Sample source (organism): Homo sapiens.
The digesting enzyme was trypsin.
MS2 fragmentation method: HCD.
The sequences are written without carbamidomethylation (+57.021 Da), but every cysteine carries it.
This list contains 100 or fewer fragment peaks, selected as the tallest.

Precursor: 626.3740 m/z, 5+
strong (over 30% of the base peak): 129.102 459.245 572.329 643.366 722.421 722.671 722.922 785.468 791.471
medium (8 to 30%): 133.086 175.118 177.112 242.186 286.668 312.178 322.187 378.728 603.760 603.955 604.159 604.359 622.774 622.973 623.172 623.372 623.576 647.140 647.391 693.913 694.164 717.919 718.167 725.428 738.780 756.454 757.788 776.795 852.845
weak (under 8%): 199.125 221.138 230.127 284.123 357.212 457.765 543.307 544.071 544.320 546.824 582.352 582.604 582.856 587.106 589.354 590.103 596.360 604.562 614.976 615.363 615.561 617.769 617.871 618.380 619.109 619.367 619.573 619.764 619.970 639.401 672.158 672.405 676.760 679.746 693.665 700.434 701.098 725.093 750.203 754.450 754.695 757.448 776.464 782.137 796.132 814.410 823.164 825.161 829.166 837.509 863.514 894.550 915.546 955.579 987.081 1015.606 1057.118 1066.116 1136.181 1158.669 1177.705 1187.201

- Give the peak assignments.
  - 175.118: y1 +R
- 312.178: y2 +H
- 459.245: y3 +F
- 230.127: y3++
- 572.329: y4 +I
- 286.668: y4++
- 643.366: y5 +A
- 322.187: y5++
- 756.454: y6 +L
- 378.728: y6++
- 457.765: y8++ +GT
- 725.093: y20+++
- 603.760: y28^5
- 242.186: b2 +LK
- 357.212: b3 +D
- 543.307: b5 +SV
- 955.579: b9
- 546.824: b10++ +H
- 596.360: b11++ +V
- 676.760: b19+++
- 700.434: b20+++ +A
- 738.780: b21+++ +D
- 1136.181: b22++ +G
- 757.788: b22+++
- 791.471: b23+++ +T
- 829.166: b24+++ +L
- 852.845: b25+++ +A
- 1177.705: b23-H2O++
- 622.774: precursor-H2O^5
- 622.973: precursor-NH3^5
- 623.172: precursor-NH3^5 13C
- 623.372: precursor-NH3^5 13C2
- 623.576: precursor-NH3^5 13C3
- 725.428: y20+++ 13C

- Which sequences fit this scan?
  LKDSVLSLVHVKGRVLVALADGTLAIFHR - very strong